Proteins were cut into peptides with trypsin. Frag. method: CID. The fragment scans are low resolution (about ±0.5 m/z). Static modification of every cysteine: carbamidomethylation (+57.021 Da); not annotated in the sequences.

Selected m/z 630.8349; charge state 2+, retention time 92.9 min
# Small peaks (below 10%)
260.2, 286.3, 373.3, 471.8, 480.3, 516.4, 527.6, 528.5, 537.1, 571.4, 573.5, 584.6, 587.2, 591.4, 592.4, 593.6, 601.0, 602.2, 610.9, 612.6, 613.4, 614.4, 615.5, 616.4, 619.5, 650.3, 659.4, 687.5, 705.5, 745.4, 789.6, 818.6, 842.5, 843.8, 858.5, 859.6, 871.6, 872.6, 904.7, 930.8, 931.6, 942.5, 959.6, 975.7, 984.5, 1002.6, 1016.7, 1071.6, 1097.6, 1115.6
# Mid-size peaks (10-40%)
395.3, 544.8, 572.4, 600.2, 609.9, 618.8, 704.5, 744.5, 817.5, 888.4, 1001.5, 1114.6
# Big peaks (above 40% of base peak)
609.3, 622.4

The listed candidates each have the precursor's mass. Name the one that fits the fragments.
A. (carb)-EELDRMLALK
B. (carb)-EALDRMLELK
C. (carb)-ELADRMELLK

The answer is (carb)-ELADRMELLK, option C.

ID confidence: 90%
Annotation:
- y2, 260.2
- b2, 286.3
- y3, 373.3
- y6++, 395.3
- y9++, 544.8
- y5-NH3, 616.4
- y6, 789.6
- b7, 888.4
- y7, 904.7
- y8, 975.7
- b8-NH3, 984.5
- b8, 1001.5
- b8 isotope, 1002.6
- y9-NH3, 1071.6
- b9-NH3, 1097.6
- b9, 1114.6
- b9 isotope, 1115.6